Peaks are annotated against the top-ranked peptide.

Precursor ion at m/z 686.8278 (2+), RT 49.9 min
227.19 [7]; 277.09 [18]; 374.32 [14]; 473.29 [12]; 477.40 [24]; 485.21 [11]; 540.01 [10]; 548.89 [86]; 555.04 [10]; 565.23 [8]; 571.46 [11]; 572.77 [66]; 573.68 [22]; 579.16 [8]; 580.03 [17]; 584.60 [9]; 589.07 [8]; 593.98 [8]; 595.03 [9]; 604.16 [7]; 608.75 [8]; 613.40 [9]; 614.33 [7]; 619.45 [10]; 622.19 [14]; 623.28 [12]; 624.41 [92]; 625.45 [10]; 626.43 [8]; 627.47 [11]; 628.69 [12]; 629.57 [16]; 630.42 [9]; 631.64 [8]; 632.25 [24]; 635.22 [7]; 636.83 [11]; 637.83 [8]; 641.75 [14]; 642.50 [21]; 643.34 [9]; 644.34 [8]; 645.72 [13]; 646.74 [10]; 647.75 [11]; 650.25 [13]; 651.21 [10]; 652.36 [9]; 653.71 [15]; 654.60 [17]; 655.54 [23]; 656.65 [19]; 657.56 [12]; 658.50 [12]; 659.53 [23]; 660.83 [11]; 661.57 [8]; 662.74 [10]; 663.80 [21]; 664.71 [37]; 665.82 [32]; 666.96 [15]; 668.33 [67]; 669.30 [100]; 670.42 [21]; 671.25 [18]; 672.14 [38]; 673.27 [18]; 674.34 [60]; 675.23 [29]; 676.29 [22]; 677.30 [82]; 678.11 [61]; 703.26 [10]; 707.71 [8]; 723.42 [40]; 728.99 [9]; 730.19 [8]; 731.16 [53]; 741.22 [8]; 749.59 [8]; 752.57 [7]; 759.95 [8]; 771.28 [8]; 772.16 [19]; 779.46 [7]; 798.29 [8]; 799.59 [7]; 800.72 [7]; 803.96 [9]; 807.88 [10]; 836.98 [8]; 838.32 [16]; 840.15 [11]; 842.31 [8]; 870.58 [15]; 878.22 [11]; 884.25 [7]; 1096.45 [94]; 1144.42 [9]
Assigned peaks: b2 = 277.09, b3 = 374.32, y4 = 477.40, b4-H2O = 485.21, y9(2+) = 548.89, y5 = 624.41, y5+i = 625.45, b5-H2O = 632.25, b5 = 650.25, y6 = 723.42, y7 = 870.58, y9 = 1096.45
Matches:
  EM[Oxidation]PEFVFTQTK (99%)
Chemical formula: C62H93N13O20S; Calculated monoisotopic mass: 1371.6381 Da; Share of listed intensity explained: 23%; Backbone bonds with an ion: 6 of 10; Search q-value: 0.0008

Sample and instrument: The specimen is from Magallana gigas. Sample details: material: gill mitochondria. The digesting enzyme was trypsin. MS2 fragmentation method: CID. Low-resolution MS/MS; allow 0.5 m/z on fragment masses.